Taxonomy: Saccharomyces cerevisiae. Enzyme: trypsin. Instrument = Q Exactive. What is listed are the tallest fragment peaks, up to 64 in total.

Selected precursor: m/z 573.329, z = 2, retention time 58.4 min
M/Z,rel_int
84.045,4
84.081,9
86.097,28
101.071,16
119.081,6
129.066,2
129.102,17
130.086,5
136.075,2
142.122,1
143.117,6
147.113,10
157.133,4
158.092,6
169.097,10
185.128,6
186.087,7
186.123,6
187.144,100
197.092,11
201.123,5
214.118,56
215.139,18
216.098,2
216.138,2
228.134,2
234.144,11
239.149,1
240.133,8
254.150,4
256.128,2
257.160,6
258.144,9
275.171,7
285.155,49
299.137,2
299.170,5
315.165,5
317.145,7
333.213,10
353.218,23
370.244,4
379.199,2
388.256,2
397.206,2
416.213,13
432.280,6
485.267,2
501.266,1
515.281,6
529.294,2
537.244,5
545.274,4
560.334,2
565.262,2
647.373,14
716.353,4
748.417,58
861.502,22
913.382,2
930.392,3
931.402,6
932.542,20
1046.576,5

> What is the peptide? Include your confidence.
1. VNAITSQVVSK, confident, 99%

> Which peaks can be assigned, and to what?
y(1)+ 147.113, y(2)+ 234.144, y(3)+ 333.213, y(4)+ 432.280, y(5)+ 560.334, y(6)+ 647.373, y(7)+ 748.417, y(8)+ 861.502, y(9)+ 932.542, y(10)+ 1046.576, b(2)+ 214.118, b(3)+ 285.155, y(1)-H2O+ 129.102, y(1)-NH3+ 130.086, y(10)-NH3++ 515.281, b(2)-NH3+ 197.092, a(2)+ 186.123, a(3)+ 257.160, internal-AI-CO 157.133, internal-NA-CO 158.092, internal-AI 185.128, internal-NA 186.087, internal-IT-CO 187.144, internal-IT 215.139, internal-SQ 216.098, internal-QV 228.134, internal-TSQ-H2O 299.137, internal-NAI 299.170, internal-SQV 315.165, internal-TSQ 317.145, internal-TSQV 416.213, imm. Q-NH3 84.045, imm. K-NH3 84.081, imm. L/I 86.097, imm. Q 101.071

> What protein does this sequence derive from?
DNA-directed RNA polymerase I subunit RPA190 (RPA190, P10964), residues 900 to 910.

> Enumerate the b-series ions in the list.
b2 and b3.

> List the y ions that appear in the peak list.
y1, y2, y3, y4, y5, y6, y7, y8, y9 and y10.

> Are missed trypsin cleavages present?
None present.